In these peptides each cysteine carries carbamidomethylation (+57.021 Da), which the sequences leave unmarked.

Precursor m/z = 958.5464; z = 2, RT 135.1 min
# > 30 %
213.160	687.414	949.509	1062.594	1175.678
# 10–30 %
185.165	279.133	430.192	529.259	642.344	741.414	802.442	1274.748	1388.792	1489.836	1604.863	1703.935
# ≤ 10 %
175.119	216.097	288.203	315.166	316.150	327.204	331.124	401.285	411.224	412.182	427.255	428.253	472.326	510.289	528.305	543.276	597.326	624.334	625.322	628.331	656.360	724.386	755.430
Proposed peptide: IVVDTNVILFDSQAILR (secure)
Monoisotopic mass: 1915.0779 Da
Mass error: +0.2 ppm
Intensity explained: 90%
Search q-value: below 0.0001
Peak identities:
y1 175.12
y2 288.20
y3 401.29
y4 472.33
y6 687.41
y7 802.44
y8 949.51
y9 1062.59
y10 1175.68
y11 1274.75
y12 1388.79
y13 1489.84
y14 1604.86
y15 1703.94
b2 213.16
b4 427.26
b5 528.31
b6 642.34
b7 741.41
b5-H2O 510.29
b6-H2O 624.33
b6-NH3 625.32
b7-NH3 724.39
a2 185.17
internal TN 216.10
internal TNV 315.17
internal VDT 316.15
internal NVI 327.20
internal DTN 331.12
internal TNVI 428.25
internal VDTN 430.19

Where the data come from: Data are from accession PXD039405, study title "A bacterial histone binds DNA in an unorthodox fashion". Sample conditions: organism: Bdellovibrio bacteriovorus; material: cells; extract: whole cell extract; method: Q Exactive, HCD, 120 min gradient. Enzymatic digestion was performed using trypsin. The spectra were recorded with HCD fragmentation.